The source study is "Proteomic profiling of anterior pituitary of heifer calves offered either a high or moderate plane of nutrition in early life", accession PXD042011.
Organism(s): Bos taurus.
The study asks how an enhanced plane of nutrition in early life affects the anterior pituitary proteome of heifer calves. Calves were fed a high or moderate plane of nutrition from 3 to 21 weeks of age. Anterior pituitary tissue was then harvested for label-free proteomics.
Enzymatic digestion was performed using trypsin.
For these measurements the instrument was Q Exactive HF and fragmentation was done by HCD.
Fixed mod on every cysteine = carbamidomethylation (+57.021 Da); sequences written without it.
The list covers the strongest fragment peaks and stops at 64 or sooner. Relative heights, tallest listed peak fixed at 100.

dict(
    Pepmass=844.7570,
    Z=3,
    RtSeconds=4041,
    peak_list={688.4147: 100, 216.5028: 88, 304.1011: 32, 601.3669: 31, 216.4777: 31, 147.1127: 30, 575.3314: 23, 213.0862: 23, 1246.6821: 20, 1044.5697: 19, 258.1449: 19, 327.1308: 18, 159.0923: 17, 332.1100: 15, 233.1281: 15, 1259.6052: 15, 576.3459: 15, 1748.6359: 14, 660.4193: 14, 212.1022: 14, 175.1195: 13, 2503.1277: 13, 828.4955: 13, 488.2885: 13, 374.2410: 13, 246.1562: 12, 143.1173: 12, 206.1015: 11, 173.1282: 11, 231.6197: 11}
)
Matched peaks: 147.1127 (y1) | 374.2410 (y3) | 488.2885 (y4) | 601.3669 (y5) | 828.4955 (y7) | 1044.5697 (y9) | 575.3314 (b5) | 688.4147 (b6) | 258.1449 (y2-NH3) | 660.4193 (a6) | 327.1308 (internal PND)
Matches:
- RVTFALPNDEDTEDTNILNVQK (fairly confident)
Monoisotopic mass: 2531.2504 Da
Error: -0.5 ppm
Backbone bonds with an ion: 8 of 21
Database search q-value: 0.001
Source protein: U3 small nucleolar ribonucleoprotein protein MPP10 (MPHOSPH10, F1MQV1)
Position in protein: 335-356
Taxon: Bos taurus
Neutral mass: 2531.249 Da
Order not fixed by the main ion series: R1-A5, P7-E13, D14-T15, N16-I17, V20-Q21